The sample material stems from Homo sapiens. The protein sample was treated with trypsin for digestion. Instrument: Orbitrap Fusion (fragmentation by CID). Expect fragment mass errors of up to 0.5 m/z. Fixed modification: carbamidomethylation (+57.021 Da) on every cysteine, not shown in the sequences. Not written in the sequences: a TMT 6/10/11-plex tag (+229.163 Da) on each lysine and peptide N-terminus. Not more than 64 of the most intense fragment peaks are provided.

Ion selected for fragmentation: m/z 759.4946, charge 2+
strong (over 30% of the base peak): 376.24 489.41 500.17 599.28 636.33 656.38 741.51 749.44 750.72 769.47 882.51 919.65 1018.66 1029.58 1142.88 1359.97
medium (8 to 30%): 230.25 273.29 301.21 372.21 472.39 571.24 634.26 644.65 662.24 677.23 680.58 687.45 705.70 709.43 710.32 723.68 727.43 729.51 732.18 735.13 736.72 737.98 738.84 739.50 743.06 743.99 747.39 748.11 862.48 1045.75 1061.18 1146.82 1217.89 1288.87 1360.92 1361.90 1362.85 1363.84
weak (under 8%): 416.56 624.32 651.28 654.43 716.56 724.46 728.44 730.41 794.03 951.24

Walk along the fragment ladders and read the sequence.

The precursor ion at m/z 759.4946 carries charge 2+, so its neutral mass is 1516.975 Da.

y ions: C-terminus first, starting mass water plus a proton (19.018):
y1 376.24: +357.22 = K(+229.16)
y2 489.41: +113.17 = L/I
y3 636.33: +146.92 = F
y4 749.44: +113.11 = L/I
y5 862.48: +113.04 = L/I
y6 919.65: +57.17 = G
y7 1018.66: +99.01 = V
y8 1146.82: +128.16 = Q
y9 1217.89: +71.07 = A
From the last y ion to the whole peptide (MH+): 300.09 = A with the terminal +229.16

b ions, from the N-terminus, starting at a proton (1.007):
b1 301.21: +300.20 = A with the terminal +229.16
b2 372.21: +71.00 = A
b3 500.17: +127.96 = Q
b4 599.28: +99.11 = V
b5 656.38: +57.10 = G
b6 769.47: +113.09 = L/I
b7 882.51: +113.04 = L/I
b8 1029.58: +147.07 = F
End of the b ladder to MH+ - H2O: 470.39 = tentatively K(+229.16) + L/I, order unknown

The match is AAQVGLLFLK (calculated mass 1516.975 Da). Telling L from I takes more than these masses.

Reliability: 99%
Interpreted peaks: a1 273.29, b1 301.21, b2 372.21, y1 376.24, a3 or y2-17 472.39, y2 489.41, b3 500.17, b4 599.28, y3 636.33, b5 656.38, y4 749.44, parent-18^2 750.72, b6 769.47, y5 862.48, b7 882.51, y6 919.65, y7 1018.66, b8 1029.58, y8 1146.82, y9 1217.89